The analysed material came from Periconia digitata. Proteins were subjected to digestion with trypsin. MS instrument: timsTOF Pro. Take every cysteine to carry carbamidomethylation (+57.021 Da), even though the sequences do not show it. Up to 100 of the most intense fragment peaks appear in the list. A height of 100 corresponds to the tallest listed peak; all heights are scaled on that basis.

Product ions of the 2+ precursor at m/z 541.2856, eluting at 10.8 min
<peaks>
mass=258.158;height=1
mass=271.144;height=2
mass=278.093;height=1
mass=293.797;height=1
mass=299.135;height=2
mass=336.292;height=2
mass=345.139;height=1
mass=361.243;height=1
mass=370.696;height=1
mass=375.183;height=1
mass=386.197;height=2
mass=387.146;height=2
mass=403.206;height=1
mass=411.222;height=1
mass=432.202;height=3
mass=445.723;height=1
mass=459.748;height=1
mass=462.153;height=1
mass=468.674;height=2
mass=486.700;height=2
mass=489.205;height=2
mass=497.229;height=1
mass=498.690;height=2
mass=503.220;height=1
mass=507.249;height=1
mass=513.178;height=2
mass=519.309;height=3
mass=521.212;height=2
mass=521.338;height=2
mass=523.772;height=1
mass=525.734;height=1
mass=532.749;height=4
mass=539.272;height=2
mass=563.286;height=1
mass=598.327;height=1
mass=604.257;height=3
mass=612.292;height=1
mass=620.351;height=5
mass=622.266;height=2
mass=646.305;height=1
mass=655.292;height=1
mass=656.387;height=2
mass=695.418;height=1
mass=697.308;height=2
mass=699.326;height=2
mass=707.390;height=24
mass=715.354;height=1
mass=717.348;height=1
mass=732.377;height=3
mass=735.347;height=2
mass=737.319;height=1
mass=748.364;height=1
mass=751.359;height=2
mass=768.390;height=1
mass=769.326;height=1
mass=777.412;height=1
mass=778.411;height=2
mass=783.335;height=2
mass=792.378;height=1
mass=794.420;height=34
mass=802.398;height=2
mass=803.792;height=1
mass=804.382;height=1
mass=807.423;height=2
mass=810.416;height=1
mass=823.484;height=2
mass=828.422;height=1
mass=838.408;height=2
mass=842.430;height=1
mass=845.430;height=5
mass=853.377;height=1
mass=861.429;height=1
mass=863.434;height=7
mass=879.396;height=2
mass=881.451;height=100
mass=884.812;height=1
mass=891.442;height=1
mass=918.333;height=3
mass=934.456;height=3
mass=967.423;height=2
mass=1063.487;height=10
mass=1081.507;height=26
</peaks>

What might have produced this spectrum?
  SLSSSTSATIK	99%

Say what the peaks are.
{"361.243": "y(3)", "519.309": "y(5)", "620.351": "y(6)", "707.390": "y(7)", "794.420": "y(8)", "881.451": "y(9)", "375.183": "b(4)", "863.434": "y(9)-H2O"}

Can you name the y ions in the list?
y3, y5, y6, y7, y8 and y9.

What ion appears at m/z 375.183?
It is b(4) at m/z 375.183: the first 4 residues (SLSS), charge 1+.

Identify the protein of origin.
MHD domain-containing protein (PDIGIT_LOCUS7633, A0A9W4UGH3), residues 109 to 119.

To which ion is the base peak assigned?
Assignment for m/z 881.451: y(9), i.e. the last 9 residues (SSSTSATIK), charge 1+.